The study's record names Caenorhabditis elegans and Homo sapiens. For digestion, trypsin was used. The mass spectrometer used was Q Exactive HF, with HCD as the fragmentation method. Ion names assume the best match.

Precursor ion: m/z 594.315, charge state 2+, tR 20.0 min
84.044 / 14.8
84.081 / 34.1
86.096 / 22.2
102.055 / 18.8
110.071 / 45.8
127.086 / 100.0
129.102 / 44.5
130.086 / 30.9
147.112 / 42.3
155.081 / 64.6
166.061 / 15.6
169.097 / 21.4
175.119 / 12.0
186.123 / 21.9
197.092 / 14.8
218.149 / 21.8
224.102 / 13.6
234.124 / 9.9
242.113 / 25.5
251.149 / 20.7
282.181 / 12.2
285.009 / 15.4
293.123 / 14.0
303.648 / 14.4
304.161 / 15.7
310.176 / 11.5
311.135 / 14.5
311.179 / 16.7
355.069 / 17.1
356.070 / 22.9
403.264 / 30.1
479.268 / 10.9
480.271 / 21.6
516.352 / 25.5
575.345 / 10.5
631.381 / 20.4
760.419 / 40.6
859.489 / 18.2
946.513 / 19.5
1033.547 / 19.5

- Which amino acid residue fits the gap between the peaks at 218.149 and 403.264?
  The residue mass of lysine (K) with carbamidomethylation is 185.116, which matches the gap of 185.115.

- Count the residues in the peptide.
  It has 11 residues.

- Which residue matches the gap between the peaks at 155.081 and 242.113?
  Delta = 87.032; match: serine (S) (residue mass 87.032).

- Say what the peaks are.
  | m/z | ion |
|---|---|
| 147.112 | y1 |
| 218.149 | y2 |
| 403.264 | y3 |
| 516.352 | y4 |
| 631.381 | y5 |
| 760.419 | y6 |
| 859.489 | y7 |
| 946.513 | y8 |
| 1033.547 | y9 |
| 155.081 | b2 |
| 242.113 | b3 |
| 129.102 | y1-H2O |
| 130.086 | y1-NH3 |
| 224.102 | b3-H2O |
| 311.135 | b4-H2O |
| 127.086 | a2 |
| 84.044 | Imm-E-H2O |
| 84.081 | Imm-K-NH3 |
| 86.096 | Imm-L/I |
| 102.055 | Imm-E |

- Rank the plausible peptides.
  #1 GPSSVEDIK(cam)AK (90%)

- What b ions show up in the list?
  b2 and b3.

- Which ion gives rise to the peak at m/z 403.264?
  m/z 403.264 is identified as y3, representing the last 3 residues (KAK), charge 1+.

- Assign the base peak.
  m/z: 127.086 | Ion: a2 | Description: the first 2 residues (GP), charge 1+, minus CO

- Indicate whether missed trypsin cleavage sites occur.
  No, none.